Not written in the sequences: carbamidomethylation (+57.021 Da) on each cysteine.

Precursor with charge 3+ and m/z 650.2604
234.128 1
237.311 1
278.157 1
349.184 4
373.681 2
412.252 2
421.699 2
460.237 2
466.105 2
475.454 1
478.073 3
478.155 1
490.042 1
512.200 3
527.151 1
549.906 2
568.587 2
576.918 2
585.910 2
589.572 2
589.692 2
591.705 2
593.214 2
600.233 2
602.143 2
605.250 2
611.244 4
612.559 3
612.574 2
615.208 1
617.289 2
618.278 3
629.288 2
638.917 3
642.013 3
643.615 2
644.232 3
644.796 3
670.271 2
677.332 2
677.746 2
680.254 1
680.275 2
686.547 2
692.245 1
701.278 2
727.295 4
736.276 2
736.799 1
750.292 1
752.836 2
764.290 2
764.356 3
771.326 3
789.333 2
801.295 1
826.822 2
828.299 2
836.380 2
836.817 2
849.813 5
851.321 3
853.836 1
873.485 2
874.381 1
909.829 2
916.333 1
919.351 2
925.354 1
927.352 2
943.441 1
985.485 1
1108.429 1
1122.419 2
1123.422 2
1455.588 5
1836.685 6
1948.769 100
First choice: IHY(+79.97)PHVY(+79.97)DSQAEAMK
Confidence: fairly high
Modifications: phosphorylation on Y3 and phosphorylation on Y7
Chemical formula: C80H119N21O30P2S
Calculated mass: 1947.7628 Da
Explained intensity: 51%
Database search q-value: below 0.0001
Source protein: Activating signal cointegrator 1 complex subunit 3 (ASCC3, Q8N3C0)
Position in protein: 400-414
Species: Homo sapiens
Neutral mass: 1947.759 Da
Order not fixed by the main ion series: I1-H2, P4-H5, Y7-D8, Q10-A11, M14-K15
Identified fragments:
278.157	y2
349.184	y3
677.332	y6
764.356	y7
1122.419	y9
611.244	y10^2
1455.588	y12
849.813	y13^2
593.214	b8^2
736.276	b11^2
373.681	y7-18^2
909.829	y14-17^2
692.245	b10-17^2
1948.769	parent
1123.422	y9 isotope

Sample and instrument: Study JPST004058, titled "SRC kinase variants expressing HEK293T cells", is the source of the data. Biological source: Homo sapiens. Sample details: strain: HEK293T; material: cell lysate; extract: TiO2 phosphopeptide enrichment. Cleavage enzyme: trypsin.